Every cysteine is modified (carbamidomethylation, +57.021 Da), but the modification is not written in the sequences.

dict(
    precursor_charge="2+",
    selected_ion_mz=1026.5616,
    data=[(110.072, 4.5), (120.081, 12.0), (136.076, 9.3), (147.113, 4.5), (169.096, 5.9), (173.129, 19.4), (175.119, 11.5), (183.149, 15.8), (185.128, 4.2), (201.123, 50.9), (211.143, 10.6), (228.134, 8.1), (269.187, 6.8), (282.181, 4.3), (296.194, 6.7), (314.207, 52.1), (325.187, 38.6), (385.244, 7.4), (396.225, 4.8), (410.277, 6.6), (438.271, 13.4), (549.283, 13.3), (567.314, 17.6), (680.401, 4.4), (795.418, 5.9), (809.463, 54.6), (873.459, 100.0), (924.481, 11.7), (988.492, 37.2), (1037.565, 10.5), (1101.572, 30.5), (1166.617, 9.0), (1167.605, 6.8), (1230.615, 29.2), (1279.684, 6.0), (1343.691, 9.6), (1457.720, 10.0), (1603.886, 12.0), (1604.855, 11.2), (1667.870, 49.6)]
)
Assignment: SLLAPLNLEIDPNIQM[+15.9949]VR
Conf.: firm
Molecular formula: C90H154N24O28S
Monoisotopic mass: 2051.1085 Da
Precursor mass error: +0.1 ppm
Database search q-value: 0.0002
Species: Danio rerio
Order taken from the database: S1-L2, P5-N7, P12-I14, Q15-V17
Fragment annotation: internal AP (169.096) | a2 (173.129) | y1 (175.119) | internal PL-CO (183.149) | internal LA (185.128) | b2 (201.123) | internal PL (211.143) | internal LN (228.134) | internal LAP (282.181) | b3-H2O (296.194) | b3 (314.207) | internal PLN (325.187) | b4 (385.244) | internal APLN (396.225) | internal PLNL (438.271) | y4 (549.283) | internal PLNLE (567.314) | internal PLNLEI (680.401) | y7-CH4SO (809.463) | y7 (873.459) | y8 (988.492) | y9 (1101.572) | y10-CH4SO (1166.617) | y10 (1230.615) | y11 (1343.691) | y14-CH4SO (1603.886) | y14 (1667.870)

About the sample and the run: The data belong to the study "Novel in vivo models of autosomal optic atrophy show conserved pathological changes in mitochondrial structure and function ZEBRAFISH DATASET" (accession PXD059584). Sampled organism(s): Danio rerio. Recorded for this sample: material: larval heads. For digestion, trypsin was used. Mass spectrometer: Q Exactive. The peak lists were processed by MaxQuant, which moves fragments of known charge to their 1+ m/z.